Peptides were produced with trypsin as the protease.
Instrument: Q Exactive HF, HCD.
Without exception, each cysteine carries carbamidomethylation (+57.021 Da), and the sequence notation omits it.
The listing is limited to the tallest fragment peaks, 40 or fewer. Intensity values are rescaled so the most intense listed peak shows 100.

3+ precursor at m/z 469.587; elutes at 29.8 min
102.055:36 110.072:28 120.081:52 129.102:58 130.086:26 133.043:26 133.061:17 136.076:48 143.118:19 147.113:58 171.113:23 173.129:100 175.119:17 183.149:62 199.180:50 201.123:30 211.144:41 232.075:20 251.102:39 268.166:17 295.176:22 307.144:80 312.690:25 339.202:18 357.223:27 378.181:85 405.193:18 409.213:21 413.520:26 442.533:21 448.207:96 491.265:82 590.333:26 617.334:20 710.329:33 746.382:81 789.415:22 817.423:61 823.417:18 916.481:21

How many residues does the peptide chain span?
The peptide has 12 residues.

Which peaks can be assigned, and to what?
147.113: y1, 307.144: y2, 378.181: y3, 491.265: y4, 590.333: y5, 201.123: b2, 357.223: b3, 617.334: b5, 746.382: b6, 817.423: b7, 409.213: b7^2+, 916.481: b8, 129.102: y1-H2O, 130.086: y1-NH3, 173.129: a2, 143.118: AV-CO internal, 171.113: AV internal, 232.075: AC internal, 102.055: immonium E, 133.043: immonium C(cam), 136.076: immonium Y

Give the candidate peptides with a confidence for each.
SLRPYEAVIACK
Confidence in the match: almost certain

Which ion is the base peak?
The peak at m/z 173.129 belongs to a2, i.e. the first 2 residues (SL), charge 1+, minus CO.

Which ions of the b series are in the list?
b2, b3, b5, b6, b7 and b8.

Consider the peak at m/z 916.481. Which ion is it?
The ion observed at m/z 916.481 is b8. It represents the first 8 residues (SLRPYEAV), charge 1+.

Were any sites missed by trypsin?
No site was missed.